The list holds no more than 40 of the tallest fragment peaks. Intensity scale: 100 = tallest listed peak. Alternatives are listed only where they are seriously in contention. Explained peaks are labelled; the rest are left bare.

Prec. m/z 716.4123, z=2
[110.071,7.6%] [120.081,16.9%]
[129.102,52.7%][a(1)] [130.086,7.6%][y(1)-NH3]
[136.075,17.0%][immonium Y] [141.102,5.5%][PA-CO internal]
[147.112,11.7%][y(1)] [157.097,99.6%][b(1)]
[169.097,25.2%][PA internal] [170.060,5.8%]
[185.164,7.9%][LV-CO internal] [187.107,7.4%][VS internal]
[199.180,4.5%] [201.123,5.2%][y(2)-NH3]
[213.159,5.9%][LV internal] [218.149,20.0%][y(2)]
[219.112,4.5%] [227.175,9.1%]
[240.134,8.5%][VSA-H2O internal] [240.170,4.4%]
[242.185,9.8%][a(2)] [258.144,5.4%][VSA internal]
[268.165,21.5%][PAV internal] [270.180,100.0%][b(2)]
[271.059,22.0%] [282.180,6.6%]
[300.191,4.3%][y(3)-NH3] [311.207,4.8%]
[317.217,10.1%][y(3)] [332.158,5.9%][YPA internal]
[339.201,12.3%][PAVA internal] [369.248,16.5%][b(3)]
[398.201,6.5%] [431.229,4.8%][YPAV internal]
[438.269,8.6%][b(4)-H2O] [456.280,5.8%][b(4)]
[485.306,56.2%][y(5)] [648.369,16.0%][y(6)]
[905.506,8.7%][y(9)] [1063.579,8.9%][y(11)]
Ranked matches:
- (+43.01)-LLVSAGSLYPAVAK	good
Modifications: carbamylation on the N-terminus; Formula: C66H110N16O19; Calculated monoisotopic mass: 1430.8133 Da; Mass error: -2.3 ppm; Explained intensity: 86%; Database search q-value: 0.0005; Order taken from the database: G6-L8, P10-A11

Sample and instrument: Sampled organism(s): Rattus norvegicus. Scent marks, urine or clitoral gland extracts diluted in 25 mM ammonium bicarbonate, in-solution trypsin digestion; nanoLC C18 (50 cm) 3-40% acetonitrile gradient, Q Exactive or Q Exactive HF, DDA top-10 HCD, label-free quantification. Sample conditions: method: nanoLC-MS/MS, data-dependent acquisition, label-free. Digestion was done with trypsin.